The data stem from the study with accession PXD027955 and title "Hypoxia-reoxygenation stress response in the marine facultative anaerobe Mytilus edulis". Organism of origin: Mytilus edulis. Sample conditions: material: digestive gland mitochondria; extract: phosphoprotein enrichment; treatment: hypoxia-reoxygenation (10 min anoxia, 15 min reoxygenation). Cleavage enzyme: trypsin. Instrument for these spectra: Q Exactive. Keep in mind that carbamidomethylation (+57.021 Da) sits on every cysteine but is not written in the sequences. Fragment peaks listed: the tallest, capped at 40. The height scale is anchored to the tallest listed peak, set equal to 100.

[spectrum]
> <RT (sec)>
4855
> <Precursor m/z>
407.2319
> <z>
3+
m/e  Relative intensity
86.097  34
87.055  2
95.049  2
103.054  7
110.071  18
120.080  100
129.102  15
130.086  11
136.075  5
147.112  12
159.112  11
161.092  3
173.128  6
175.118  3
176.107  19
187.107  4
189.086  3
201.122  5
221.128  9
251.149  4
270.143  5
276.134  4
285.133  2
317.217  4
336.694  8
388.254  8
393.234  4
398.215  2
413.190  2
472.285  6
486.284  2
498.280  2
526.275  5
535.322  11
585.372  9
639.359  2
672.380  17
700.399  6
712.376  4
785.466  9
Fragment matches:
m/z 147.112: y1 +K
m/z 317.217: y3 +GL
m/z 159.112: y3++
m/z 388.254: y4 +A
m/z 535.322: y5 +F
m/z 672.380: y6 +H
m/z 336.694: y6++
m/z 785.466: y7 +I
m/z 393.234: y7++
m/z 486.284: y9++ +SV
m/z 129.102: y1-H2O
m/z 130.086: y1-NH3
m/z 221.128: a2
m/z 161.092: internal TS-CO
m/z 187.107: internal SV
m/z 189.086: internal TS
m/z 251.149: internal IH
m/z 276.134: internal FAG
m/z 285.133: internal HF
m/z 398.215: internal IHF
m/z 413.190: internal HFAG
m/z 86.097: Imm-L/I
m/z 110.071: Imm-H
m/z 120.080: Imm-F
Candidate: FTSVIHFAGLK
Match probability: 99%
Alternatives: none
Modifications: none; Calculated mass: 1218.6761 Da; Precursor mass error: -1.8 ppm; Explained intensity: 78%; Bond coverage: 7 of 10; Protein match: UDP-glucose 4-epimerase (MEDL_51353, A0A8S3TZD1); Precursor neutral mass: 1218.674 Da; Residues the ladder does not order: F1-T2, S3-V4, G9-L10